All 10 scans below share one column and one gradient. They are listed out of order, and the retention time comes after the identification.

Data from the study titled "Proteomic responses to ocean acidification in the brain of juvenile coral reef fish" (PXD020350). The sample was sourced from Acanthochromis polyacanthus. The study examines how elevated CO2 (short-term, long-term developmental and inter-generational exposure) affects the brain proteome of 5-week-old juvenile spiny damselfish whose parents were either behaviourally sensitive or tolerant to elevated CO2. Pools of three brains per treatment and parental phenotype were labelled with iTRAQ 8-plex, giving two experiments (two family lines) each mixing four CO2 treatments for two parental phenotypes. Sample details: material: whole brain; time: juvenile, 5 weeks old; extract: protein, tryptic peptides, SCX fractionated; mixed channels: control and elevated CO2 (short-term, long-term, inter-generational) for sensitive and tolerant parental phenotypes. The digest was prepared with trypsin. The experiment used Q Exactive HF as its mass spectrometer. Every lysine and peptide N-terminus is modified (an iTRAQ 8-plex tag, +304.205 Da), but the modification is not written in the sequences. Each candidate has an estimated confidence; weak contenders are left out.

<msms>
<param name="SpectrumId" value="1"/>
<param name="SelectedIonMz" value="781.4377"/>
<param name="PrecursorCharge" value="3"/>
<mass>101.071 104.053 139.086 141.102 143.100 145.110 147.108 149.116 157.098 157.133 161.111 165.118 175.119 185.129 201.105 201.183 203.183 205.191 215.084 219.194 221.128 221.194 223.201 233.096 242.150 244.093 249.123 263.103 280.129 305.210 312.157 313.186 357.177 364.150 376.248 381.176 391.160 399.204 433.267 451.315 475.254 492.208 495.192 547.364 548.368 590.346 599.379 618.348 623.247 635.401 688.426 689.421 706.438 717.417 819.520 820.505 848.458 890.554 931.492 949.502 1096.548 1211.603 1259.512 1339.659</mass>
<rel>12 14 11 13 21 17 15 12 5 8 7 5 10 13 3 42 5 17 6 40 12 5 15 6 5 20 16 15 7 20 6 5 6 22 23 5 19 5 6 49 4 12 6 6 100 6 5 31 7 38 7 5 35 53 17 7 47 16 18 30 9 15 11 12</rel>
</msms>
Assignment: AGGQVMTFDQLALASPK
Confidence: near certain, 99%
Marked peaks: 451.315 y1, 548.368 y2, 635.401 y3, 706.438 y4, 819.520 y5, 890.554 y6, 376.248 b1, 433.267 b2, 618.348 b4, 717.417 b5, 848.458 b6, 949.502 b7, 1211.603 b9, 1339.659 b10, 688.426 y4-H2O, 931.492 b7-H2O, 689.421 a5, 157.133 int. LA-CO, 185.129 int. LA, 215.084 int. MT-H2O, 221.128 int. TF-CO, 233.096 int. MT, 242.150 int. QL, 244.093 int. DQ, 249.123 int. TF, 263.103 int. FD, 313.186 int. QLA, 357.177 int. DQL, 364.150 int. TFD, 391.160 int. FDQ, 492.208 int. TFDQ, 495.192 int. MTFD, 101.071 Q immonium, 104.053 M immonium, 305.210 cleaved tag
Eluted at 31.7 min

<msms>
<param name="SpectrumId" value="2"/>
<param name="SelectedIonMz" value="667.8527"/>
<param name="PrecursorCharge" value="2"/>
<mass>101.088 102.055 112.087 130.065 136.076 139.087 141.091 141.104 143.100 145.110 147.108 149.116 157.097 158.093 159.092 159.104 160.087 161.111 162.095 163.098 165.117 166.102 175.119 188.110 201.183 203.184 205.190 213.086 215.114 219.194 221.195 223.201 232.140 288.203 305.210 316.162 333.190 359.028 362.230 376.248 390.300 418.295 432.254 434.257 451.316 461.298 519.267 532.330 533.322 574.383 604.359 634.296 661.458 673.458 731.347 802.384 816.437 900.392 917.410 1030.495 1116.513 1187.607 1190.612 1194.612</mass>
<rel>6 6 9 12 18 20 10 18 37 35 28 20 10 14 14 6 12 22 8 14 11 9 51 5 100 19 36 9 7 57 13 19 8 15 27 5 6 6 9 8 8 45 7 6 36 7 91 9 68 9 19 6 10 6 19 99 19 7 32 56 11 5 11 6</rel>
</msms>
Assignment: LDAPDWTGR
Confidence: near certain, 99%
Marked peaks: 175.119 y1, 232.140 y2, 333.190 y3, 519.267 y4, 634.296 y5, 731.347 y6, 802.384 y7, 917.410 y8, 418.295 b1, 533.322 b2, 604.359 b3, 816.437 b5, 158.093 y1-NH3, 215.114 y2-NH3, 316.162 y3-NH3, 900.392 y8-NH3, 390.300 a1, 112.087 R-NH3 immonium, 159.092 W immonium, 305.210 cleaved tag
Eluted at 23.5 min

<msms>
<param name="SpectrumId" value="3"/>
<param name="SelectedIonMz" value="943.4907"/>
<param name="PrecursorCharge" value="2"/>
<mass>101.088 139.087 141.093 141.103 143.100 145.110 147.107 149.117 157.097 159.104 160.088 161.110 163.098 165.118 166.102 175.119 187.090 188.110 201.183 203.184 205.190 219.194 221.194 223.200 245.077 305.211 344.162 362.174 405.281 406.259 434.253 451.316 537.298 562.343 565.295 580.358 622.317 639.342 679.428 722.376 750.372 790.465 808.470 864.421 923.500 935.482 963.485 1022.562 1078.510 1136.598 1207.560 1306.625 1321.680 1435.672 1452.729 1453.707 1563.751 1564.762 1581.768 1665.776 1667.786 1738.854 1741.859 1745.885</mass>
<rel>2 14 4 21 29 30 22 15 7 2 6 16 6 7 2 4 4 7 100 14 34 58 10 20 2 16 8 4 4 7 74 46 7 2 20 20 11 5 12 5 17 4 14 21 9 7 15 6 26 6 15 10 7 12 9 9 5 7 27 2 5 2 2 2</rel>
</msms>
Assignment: EMGQNVDEVEK
Confidence: near certain, 99%
Marked peaks: 451.316 y1, 580.358 y2, 679.428 y3, 808.470 y4, 923.500 y5, 1022.562 y6, 1136.598 y7, 1321.680 y9, 1452.729 y10, 434.253 b1, 565.295 b2, 622.317 b3, 750.372 b4, 864.421 b5, 963.485 b6, 1078.510 b7, 1207.560 b8, 1306.625 b9, 1435.672 b10, 562.343 y2-H2O, 790.465 y4-H2O, 406.259 a1, 537.298 a2, 722.376 a4, 245.077 int. DE, 305.211 cleaved tag
Eluted at 17.4 min

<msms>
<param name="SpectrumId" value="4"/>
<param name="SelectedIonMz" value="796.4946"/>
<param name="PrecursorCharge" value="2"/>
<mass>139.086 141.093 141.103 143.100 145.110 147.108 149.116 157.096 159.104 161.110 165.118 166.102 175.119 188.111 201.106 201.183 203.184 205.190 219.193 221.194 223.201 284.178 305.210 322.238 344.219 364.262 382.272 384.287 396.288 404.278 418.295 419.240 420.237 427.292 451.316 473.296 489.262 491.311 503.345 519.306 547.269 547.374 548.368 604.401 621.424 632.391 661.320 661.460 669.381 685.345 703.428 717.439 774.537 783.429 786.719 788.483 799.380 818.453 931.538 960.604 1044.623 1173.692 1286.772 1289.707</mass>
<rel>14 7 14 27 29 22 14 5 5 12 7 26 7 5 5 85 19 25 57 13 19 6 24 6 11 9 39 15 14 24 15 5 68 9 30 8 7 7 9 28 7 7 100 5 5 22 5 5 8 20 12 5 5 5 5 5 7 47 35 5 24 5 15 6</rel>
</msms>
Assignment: DVLADLIPK
Confidence: near certain, 99%
Marked peaks: 451.316 y1, 548.368 y2, 661.460 y3, 774.537 y4, 960.604 y6, 420.237 b1, 519.306 b2, 632.391 b3, 703.428 b4, 818.453 b5, 931.538 b6, 1044.623 b7, 491.311 a2, 604.401 a3, 305.210 cleaved tag
Eluted at 33.2 min

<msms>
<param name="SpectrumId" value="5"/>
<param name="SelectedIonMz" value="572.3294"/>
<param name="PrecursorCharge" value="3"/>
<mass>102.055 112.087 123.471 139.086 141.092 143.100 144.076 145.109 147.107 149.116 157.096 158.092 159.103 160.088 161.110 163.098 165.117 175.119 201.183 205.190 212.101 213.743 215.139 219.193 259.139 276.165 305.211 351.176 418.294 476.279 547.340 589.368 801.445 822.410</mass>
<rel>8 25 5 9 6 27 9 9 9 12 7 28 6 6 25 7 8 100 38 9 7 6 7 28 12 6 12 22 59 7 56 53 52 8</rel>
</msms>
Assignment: IEPNRPDITVTR
Confidence: near certain, 99%
Marked peaks: 175.119 y1, 276.165 y2, 476.279 y4, 589.368 y5, 801.445 y7, 418.294 b1, 547.340 b2, 158.092 y1-NH3, 259.139 y2-NH3, 212.101 int. PN, 215.139 int. IT, 102.055 E immonium, 112.087 R-NH3 immonium, 305.211 cleaved tag
Eluted at 17.6 min

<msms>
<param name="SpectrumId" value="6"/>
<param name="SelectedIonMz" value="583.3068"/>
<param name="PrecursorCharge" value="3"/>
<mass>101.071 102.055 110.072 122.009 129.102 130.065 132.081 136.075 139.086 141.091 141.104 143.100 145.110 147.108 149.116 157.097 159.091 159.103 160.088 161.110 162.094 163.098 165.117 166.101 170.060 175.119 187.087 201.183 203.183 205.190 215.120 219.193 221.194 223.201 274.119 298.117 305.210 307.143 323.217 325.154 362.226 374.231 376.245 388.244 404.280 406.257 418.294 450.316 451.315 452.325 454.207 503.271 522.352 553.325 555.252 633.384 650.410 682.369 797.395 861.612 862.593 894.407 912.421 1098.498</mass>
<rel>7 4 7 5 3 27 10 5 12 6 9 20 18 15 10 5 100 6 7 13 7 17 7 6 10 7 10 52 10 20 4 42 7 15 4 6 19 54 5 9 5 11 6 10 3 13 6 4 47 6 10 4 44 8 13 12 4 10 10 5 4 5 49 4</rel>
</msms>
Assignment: TFEDDWQAK
Confidence: near certain, 99%
Marked peaks: 451.315 y1, 522.352 y2, 650.410 y3, 406.257 b1, 553.325 b2, 682.369 b3, 797.395 b4, 912.421 b5, 1098.498 b6, 633.384 y3-NH3, 894.407 b5-H2O, 101.071 Q immonium, 102.055 E immonium, 159.091 W immonium, 305.210 cleaved tag
Eluted at 23.1 min

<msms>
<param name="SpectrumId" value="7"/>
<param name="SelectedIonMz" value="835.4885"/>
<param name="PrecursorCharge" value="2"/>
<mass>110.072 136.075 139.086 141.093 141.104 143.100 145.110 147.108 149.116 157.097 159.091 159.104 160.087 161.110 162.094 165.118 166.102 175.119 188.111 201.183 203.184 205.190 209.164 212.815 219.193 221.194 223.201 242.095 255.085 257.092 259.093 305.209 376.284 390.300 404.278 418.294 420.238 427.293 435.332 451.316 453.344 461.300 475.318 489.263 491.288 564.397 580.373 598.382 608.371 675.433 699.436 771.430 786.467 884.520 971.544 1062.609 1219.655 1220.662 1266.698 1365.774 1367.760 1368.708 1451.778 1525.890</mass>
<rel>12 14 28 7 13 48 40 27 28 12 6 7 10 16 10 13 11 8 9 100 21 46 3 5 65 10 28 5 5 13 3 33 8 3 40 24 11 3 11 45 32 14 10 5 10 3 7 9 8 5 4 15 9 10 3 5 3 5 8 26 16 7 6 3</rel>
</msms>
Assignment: VGFYISTFK
Confidence: near certain, 99%
Marked peaks: 451.316 y1, 598.382 y2, 699.436 y3, 786.467 y4, 1062.609 y6, 1266.698 y8, 404.278 b1, 461.300 b2, 608.371 b3, 771.430 b4, 884.520 b5, 971.544 b6, 1219.655 b8, 376.284 a1, 580.373 a3, 136.075 Y immonium, 305.209 cleaved tag
Eluted at 32.7 min

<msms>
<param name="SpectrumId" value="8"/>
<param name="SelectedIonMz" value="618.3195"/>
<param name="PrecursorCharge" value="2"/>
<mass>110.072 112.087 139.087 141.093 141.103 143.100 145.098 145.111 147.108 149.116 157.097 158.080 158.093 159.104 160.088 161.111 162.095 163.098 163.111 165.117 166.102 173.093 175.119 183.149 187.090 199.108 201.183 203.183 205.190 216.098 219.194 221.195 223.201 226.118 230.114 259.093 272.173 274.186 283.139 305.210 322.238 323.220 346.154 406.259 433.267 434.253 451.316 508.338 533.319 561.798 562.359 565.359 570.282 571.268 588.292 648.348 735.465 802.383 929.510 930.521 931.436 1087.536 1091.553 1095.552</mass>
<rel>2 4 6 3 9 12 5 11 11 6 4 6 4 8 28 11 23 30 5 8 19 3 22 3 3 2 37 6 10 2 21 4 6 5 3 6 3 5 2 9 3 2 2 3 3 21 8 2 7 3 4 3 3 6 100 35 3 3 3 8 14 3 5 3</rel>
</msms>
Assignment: EVDPQGMR
Confidence: near certain, 98%
Marked peaks: 175.119 y1, 588.292 y5, 802.383 y7, 434.253 b1, 533.319 b2, 648.348 b3, 158.093 y1-NH3, 346.154 y3-NH3, 571.268 y5-NH3, 406.259 a1, 283.139 int. PQG, 112.087 R-NH3 immonium, 305.210 cleaved tag
Eluted at 13.4 min

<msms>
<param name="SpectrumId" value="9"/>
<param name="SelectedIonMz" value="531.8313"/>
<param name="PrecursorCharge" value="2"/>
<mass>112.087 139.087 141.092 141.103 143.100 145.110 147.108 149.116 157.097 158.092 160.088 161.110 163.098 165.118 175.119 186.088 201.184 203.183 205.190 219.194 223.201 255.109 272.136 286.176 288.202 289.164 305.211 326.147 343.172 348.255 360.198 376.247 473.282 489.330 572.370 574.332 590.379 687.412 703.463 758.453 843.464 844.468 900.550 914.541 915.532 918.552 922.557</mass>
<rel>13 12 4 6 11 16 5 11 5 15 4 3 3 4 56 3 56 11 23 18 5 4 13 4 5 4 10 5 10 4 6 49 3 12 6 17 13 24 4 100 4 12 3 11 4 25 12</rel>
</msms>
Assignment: AITIANR
Confidence: near certain, 99%
Marked peaks: 175.119 y1, 289.164 y2, 360.198 y3, 473.282 y4, 574.332 y5, 687.412 y6, 376.247 b1, 489.330 b2, 590.379 b3, 703.463 b4, 158.092 y1-NH3, 272.136 y2-NH3, 343.172 y3-NH3, 572.370 b3-H2O, 348.255 a1, 286.176 int. TIA, 112.087 R-NH3 immonium, 305.211 cleaved tag
Eluted at 15.1 min

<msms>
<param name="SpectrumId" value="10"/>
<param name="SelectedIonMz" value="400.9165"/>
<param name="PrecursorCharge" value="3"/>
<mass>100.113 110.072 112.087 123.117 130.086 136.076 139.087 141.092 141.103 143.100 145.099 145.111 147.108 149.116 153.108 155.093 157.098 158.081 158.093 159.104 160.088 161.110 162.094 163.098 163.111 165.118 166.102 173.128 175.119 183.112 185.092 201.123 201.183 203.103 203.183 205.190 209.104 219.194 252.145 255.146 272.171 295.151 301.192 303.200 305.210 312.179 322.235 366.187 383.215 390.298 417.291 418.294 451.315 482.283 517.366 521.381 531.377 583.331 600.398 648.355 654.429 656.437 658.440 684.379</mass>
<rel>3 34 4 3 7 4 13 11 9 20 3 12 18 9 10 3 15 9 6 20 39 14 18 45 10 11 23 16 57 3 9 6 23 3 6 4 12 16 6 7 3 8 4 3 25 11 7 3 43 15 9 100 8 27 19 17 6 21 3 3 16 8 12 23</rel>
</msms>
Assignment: LVTTVAHR
Confidence: near certain, 99%
Marked peaks: 175.119 y1, 312.179 y2, 383.215 y3, 482.283 y4, 583.331 y5, 684.379 y6, 418.294 b1, 517.366 b2, 158.093 y1-NH3, 295.151 y2-NH3, 366.187 y3-NH3, 600.398 b3-H2O, 390.298 a1, 110.072 H immonium, 112.087 R-NH3 immonium, 305.210 cleaved tag
Eluted at 13.7 min